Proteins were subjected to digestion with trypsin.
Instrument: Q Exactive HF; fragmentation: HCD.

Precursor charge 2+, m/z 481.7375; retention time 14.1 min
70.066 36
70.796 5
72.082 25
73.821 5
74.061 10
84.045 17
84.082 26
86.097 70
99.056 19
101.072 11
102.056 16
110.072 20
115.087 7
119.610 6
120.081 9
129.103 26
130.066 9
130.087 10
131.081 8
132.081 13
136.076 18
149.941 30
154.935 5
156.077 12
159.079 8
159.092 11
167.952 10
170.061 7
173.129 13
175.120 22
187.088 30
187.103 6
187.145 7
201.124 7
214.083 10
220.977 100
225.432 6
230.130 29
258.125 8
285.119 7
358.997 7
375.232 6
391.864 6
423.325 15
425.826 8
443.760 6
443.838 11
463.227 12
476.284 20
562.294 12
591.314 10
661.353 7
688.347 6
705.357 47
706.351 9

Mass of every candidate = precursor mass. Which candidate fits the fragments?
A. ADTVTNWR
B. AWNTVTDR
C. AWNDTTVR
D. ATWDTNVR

Candidate C: AWNDTTVR.

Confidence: 0.99
Ions assigned:
705.357 y6
230.130 a2
72.082 V immonium
175.120 y1
476.284 y4
159.092 W immonium
74.061 T immonium
591.314 y5
258.125 b2
375.232 y3